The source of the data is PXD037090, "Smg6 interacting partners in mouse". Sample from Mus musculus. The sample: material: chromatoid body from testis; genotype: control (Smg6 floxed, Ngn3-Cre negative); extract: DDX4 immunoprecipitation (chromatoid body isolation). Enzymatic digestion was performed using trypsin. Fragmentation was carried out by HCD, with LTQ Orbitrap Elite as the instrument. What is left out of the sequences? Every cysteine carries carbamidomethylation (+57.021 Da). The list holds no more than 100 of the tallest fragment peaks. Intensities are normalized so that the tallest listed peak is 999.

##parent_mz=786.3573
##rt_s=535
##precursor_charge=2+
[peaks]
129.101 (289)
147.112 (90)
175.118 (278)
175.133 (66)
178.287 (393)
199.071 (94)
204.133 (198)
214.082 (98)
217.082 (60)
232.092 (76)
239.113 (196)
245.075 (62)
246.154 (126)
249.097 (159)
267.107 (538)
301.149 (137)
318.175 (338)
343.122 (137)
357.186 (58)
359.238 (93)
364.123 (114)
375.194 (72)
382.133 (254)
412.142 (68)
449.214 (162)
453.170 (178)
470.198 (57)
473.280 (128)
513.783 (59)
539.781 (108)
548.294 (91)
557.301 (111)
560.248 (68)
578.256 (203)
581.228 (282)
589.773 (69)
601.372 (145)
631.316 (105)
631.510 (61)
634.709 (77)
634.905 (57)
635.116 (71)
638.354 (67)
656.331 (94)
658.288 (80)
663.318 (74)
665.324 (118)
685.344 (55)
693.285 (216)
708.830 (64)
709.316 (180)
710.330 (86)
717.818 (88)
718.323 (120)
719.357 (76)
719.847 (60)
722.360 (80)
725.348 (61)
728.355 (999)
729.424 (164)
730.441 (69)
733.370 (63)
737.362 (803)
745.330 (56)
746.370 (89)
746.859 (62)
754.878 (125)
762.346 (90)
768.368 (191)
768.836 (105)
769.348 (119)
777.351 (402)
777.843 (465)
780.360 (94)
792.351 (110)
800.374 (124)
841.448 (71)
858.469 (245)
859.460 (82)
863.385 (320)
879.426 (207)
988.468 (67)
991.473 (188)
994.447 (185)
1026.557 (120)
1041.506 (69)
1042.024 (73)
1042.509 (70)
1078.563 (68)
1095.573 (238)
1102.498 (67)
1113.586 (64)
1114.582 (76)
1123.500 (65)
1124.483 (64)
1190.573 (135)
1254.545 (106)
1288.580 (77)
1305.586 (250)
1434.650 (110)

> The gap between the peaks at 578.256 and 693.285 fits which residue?
Taking the difference yields 115.029, in agreement with aspartate (D), residue mass 115.027.

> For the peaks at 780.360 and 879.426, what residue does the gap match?
Observed difference: 99.066. Matching residue: valine (V). Residue mass: 99.068.

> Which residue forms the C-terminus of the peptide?
Lysine (K).

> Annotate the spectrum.
147.112: y1 +K | 204.133: y2 +G | 318.175: y3 +N | 449.214: y4 +M | 578.256: y5 +E | 693.285: y6 +D | 792.351: y7 +V | 863.385: y8 +A | 991.473: y9 +K | 1190.573: y11 +AQ | 1305.586: y12 +D | 1434.650: y13 +E | 717.818: y13(2+) | 267.107: b2 +HE | 382.133: b3 +D | 453.170: b4 +A | 581.228: b5 +Q | 709.316: b6 +K | 780.360: b7 +A | 879.426: b8 +V | 994.447: b9 +D | 1123.500: b10 +E | 1254.545: b11 +M | 129.101: y1-H2O | 301.149: y3-NH3 | 560.248: y5-H2O | 1102.498: y10-NH3 | 1288.580: y12-NH3 | 708.830: y13-H2O(2+) | 249.097: b2-H2O | 364.123: b3-H2O | 762.346: b7-H2O | 239.113: a2 | 777.351: p-H2O(2+) | 777.843: p-NH3(2+) | 217.082: internal-ED-CO | 245.075: internal-ED | 718.323: y13(2+) isotope

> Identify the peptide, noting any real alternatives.
HEDAQKAVDEMNGK - 99%

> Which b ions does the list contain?
b2, b3, b4, b5, b6, b7, b8, b9, b10 and b11.